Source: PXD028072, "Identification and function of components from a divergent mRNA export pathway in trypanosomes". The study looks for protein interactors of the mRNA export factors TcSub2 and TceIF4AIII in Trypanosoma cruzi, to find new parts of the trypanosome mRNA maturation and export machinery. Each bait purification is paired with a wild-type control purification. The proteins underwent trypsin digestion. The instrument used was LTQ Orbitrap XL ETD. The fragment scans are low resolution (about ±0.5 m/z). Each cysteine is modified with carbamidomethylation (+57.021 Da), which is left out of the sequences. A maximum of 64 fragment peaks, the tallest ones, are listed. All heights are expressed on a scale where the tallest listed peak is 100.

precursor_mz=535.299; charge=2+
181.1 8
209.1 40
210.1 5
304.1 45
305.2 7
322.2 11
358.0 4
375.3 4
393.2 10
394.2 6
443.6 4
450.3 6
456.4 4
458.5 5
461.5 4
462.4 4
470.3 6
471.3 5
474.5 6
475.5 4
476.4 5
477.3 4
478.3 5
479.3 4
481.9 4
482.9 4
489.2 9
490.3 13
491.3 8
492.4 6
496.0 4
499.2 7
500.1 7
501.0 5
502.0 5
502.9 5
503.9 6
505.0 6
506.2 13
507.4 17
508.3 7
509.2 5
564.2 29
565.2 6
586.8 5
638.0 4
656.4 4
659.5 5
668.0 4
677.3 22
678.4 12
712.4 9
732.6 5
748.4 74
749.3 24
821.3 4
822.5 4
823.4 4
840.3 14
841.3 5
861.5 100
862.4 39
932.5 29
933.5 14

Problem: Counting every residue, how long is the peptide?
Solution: The peptide has 9 residues.

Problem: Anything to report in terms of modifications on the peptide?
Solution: Nope.

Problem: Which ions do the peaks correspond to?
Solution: 450.3 = y3; 564.2 = y4; 677.3 = y5; 748.4 = y6; 861.5 = y7; 932.5 = y8; 209.1 = b2; 393.2 = b4; 506.2 = b5; 489.2 = b5-NH3; 181.1 = a2; 478.3 = a5; 304.1 = b3-H2O or y2-H2O; 322.2 = y2 or b3; 565.2 = y4 13C; 678.4 = y5 13C; 749.3 = y6 13C; 862.4 = y7 13C; 933.5 = y8 13C

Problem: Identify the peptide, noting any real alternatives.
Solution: HALAINQFR
Estimated probability: 0.99

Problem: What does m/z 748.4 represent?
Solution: Peak m/z 748.4 -> y6: the last 6 residues (AINQFR), charge 1+.

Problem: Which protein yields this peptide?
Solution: Kinesin-like protein (TCDM_02185, V5B6Q5), residues 422 to 430.

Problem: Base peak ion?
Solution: m/z 861.5 = y7; the last 7 residues (LAINQFR), charge 1+.

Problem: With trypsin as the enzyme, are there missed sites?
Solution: Zero.